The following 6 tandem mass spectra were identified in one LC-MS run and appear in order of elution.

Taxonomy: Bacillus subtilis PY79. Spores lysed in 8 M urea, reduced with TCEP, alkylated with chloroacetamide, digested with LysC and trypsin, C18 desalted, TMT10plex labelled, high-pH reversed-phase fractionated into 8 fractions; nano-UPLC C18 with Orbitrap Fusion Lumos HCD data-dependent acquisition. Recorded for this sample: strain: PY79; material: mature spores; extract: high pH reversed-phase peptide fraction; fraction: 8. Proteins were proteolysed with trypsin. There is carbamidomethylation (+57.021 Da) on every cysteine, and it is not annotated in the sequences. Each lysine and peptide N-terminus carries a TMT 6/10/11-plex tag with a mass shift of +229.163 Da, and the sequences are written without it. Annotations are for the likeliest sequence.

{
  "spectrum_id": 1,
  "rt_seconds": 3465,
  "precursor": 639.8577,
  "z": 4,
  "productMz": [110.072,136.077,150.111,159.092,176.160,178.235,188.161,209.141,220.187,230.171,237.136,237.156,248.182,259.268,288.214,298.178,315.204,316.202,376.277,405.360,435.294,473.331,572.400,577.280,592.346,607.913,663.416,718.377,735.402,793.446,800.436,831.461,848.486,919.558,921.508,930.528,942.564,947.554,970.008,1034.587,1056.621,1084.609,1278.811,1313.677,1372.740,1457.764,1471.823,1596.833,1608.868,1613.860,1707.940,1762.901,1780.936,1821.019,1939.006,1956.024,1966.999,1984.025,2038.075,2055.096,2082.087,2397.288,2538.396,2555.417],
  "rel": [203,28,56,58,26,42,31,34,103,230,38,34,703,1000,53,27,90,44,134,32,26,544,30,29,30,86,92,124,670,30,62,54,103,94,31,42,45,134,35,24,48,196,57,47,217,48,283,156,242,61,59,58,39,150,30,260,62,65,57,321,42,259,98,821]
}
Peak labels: 110.072 immonium H | 159.092 immonium W | 209.141 int VH-CO | 230.171 intact tag | 237.136 int VH | 237.156 b2(2+) | 376.277 y1 | 473.331 y2 | 572.400 y3 | 592.346 b8(2+) | 718.377 b4-NH3 | 735.402 b4 | 831.461 b5-NH3 | 848.486 b5 | 919.558 a6 | 930.528 b6-NH3 | 942.564 y6 | 947.554 b6 | 1056.621 a7 | 1084.609 b7 | 1372.740 y9 | 1457.764 b10 | 1471.823 y10 | 1596.833 b11-NH3 | 1608.868 y11 | 1613.860 b11 | 1707.940 y12 | 1821.019 y13 | 1956.024 a14 | 1966.999 b14-NH3 | 1984.025 b14 | 2555.417 p
First choice: SRFDLVHVCNRPSWVPK as its M+1 isotope
How sure: confident, 99%
Close rivals: none found
Modifications: only the fixed ones; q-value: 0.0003

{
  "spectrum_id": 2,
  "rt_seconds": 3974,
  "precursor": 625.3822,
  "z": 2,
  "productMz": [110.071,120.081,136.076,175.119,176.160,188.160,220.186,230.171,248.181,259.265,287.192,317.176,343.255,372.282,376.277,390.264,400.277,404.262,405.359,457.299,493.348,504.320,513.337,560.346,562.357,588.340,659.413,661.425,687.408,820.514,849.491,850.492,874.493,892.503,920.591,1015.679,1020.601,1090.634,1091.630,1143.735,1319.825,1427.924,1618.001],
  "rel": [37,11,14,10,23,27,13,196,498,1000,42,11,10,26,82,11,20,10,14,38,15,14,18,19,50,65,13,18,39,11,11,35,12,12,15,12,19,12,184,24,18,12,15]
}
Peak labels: 230.171 intact tag | 287.192 b1 | 372.282 a2 | 376.277 y1 | 400.277 b2 | 457.299 b3 | 560.346 a4 | 562.357 y2 | 588.340 b4 | 659.413 a5 | 661.425 y3 | 687.408 b5 | 849.491 y5 | 850.492 y5 M+1
First choice: GIGMVWK as its M+1 isotope
How sure: fairly confident, 85%
Close rivals: something else (doubtful, 15%)
Modifications: only the fixed ones; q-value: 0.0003

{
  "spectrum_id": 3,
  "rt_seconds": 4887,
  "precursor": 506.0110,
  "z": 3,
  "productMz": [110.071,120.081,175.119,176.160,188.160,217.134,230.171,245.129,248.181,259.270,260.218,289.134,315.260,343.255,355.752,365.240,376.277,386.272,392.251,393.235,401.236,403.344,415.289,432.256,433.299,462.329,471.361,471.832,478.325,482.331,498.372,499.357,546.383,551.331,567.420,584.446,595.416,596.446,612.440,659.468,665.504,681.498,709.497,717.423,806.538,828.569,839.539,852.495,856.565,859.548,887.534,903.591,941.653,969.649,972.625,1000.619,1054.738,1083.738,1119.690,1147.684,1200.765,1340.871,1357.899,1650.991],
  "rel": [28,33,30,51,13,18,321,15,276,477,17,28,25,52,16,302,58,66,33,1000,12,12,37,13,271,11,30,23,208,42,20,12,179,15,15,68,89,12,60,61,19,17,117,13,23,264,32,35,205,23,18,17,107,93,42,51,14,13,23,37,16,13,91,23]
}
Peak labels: 120.081 immonium F | 230.171 intact tag | 376.277 y1 | 386.272 b1 | 415.289 y2-H2O | 433.299 y2 | 471.361 a2 | 482.331 b2-NH3 | 499.357 b2 | 546.383 y3 | 584.446 a3 | 595.416 b3-NH3 | 612.440 b3 | 659.468 y4 | 681.498 a4 | 709.497 b4 | 806.538 y5 | 828.569 a5 | 839.539 b5-NH3 | 856.565 b5 | 903.591 y6 | 941.653 a6 | 969.649 b6
First choice: RIIPFLLGK as its M+1 isotope
How sure: confident, 99%
Close rivals: none found
Modifications: only the fixed ones; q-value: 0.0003

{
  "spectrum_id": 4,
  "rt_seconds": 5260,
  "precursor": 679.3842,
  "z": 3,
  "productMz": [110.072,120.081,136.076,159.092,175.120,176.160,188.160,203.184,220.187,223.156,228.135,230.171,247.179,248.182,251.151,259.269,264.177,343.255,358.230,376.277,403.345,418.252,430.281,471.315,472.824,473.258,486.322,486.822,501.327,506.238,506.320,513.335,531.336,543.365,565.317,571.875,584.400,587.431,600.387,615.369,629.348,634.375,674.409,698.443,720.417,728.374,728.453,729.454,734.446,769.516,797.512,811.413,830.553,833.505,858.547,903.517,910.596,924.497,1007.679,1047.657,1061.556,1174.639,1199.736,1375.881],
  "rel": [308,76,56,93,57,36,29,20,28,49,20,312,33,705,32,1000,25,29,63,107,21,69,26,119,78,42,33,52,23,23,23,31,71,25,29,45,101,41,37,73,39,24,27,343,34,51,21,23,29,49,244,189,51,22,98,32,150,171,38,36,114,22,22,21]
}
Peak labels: 110.072 immonium H | 136.076 immonium Y | 175.120 y1 | 230.171 intact tag | 358.230 b1 | 471.315 b2 | 565.317 y4 | 571.875 b8-H2O(2+) | 584.400 b3 | 698.443 b4 | 728.374 y5 | 769.516 a5 | 797.512 b5 | 811.413 y6-CH4SO | 910.596 b6 | 924.497 y7-CH4SO | 1047.657 b7 | 1061.556 y8-CH4SO | 1174.639 y9-CH4SO
First choice: QLLNVLHIM(ox)YLYNR as its M+1 isotope
How sure: confident, 99%
Close rivals: none found
Modifications: oxidation on M9; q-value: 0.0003

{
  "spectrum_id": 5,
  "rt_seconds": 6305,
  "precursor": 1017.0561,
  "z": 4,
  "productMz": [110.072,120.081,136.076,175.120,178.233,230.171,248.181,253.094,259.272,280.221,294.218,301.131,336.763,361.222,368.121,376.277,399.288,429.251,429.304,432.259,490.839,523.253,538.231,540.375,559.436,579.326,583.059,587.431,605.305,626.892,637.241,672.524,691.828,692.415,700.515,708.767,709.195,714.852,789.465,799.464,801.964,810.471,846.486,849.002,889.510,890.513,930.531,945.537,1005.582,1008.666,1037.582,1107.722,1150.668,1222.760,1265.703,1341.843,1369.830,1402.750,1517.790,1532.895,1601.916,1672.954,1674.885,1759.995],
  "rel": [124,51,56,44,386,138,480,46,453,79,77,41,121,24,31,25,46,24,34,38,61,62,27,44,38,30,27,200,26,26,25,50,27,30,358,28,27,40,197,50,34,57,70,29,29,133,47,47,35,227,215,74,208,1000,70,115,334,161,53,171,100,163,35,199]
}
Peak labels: 110.072 immonium H | 120.081 immonium F | 136.076 immonium Y | 175.120 y1 | 230.171 intact tag | 253.094 int DH | 294.218 b1(2+) | 301.131 int YH | 361.222 y3 | 368.121 int DHD | 399.288 b3(2+) | 429.251 int PIFA | 432.259 y4 | 523.253 int PPNVD | 559.436 a1 | 579.326 y5 | 587.431 b1 | 672.524 a2 | 692.415 y6 | 700.515 b2 | 789.465 y7 | 810.471 b10(2+) | 889.510 b12(2+) | 890.513 y8 | 930.531 b13-NH3(2+) | 1008.666 b5 | 1037.582 y9 | 1150.668 y10 | 1222.760 b7 | 1265.703 y11 | 1341.843 a8 | 1369.830 b8 | 1402.750 y12 | 1517.790 y13 | 1532.895 b9 | 1601.916 b10-H2O | 1672.954 b11-H2O | 1759.995 b12-H2O
First choice: KLPPNVDFYSASVYHSLGIDHDLFTPIFAVSR as its M+1 isotope
How sure: fairly confident, 90%
Close rivals: none found
Modifications: only the fixed ones; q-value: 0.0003

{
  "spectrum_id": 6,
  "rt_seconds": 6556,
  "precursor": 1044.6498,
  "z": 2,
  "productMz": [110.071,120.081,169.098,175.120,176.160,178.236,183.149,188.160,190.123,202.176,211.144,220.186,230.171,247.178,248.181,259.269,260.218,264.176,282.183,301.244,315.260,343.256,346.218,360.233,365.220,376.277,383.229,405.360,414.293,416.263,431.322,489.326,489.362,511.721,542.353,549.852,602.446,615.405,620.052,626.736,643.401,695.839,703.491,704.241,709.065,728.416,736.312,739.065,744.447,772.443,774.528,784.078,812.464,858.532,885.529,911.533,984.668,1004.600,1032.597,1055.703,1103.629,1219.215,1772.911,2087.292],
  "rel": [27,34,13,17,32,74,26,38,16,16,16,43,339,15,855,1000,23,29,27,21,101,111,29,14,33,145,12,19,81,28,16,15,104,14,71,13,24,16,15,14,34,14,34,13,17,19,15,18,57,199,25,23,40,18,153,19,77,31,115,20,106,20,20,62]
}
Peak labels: 120.081 immonium F | 230.171 intact tag | 282.183 int API | 315.260 a1 | 343.256 b1 | 376.277 y1 | 383.229 int PIAT | 414.293 b2 | 489.362 y2 | 542.353 b3 | 602.446 y3 | 615.405 a4 | 643.401 b4 | 703.491 y4 | 744.447 a5 | 772.443 b5 | 774.528 y5 | 885.529 b6 | 984.668 y7 | 1004.600 a7 | 1032.597 b7 | 1055.703 y8 | 1103.629 b8 | 2087.292 p
First choice: IAQTELFAPIATIIK as its M+1 isotope
How sure: confident, 99%
Close rivals: none found
Modifications: only the fixed ones; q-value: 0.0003